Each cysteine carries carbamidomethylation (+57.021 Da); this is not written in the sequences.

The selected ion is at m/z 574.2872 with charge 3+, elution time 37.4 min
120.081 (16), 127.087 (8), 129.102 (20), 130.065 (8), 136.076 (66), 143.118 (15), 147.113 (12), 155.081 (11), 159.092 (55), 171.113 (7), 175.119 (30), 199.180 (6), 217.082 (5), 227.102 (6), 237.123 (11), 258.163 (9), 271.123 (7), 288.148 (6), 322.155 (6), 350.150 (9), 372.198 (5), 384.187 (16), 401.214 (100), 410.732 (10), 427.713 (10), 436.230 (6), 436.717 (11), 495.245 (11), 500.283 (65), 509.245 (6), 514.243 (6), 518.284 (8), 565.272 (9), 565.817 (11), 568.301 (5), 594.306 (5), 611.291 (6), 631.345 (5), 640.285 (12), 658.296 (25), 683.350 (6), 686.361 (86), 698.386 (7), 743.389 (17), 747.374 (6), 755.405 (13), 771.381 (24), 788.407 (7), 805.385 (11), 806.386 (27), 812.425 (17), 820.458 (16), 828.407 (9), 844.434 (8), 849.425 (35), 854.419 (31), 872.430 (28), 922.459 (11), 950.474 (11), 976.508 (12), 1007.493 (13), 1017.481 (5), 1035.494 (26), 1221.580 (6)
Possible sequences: {"MRPEGSLTYWVPER": "high, 99%"}
Elemental formula: C77H117N21O22S
Monoisotopic mass: 1719.8403 Da
Error: -0.3 ppm
Matched intensity: 68%
Assigned peaks: 175.119 (y1+), 401.214 (y3+), 500.283 (y4+), 686.361 (y5+), 849.425 (y6+), 950.474 (y7+), 288.148 (b2+), 514.243 (b4+), 658.296 (b6+), 771.381 (b7+), 872.430 (b8+), 436.717 (b8++), 1035.494 (b9+), 1221.580 (b10+), 611.291 (b10++), 384.187 (y3-NH3+), 271.123 (b2-NH3+), 640.285 (b6-H2O+), 854.419 (b8-H2O+), 427.713 (b8-H2O++), 1017.481 (b9-H2O+), 509.245 (b9-H2O++), 743.389 (a7+), 844.434 (a8+), 1007.493 (a9+), 227.102 (int(PE)), 322.155 (int(YW-CO)), 350.150 (int(YW)), 136.076 (Y immonium), 159.092 (W immonium)

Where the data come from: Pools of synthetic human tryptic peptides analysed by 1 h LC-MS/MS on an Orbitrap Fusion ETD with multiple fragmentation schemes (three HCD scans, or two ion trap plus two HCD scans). Precursors were fragmented using HCD. These are synthetic peptides, not a digest.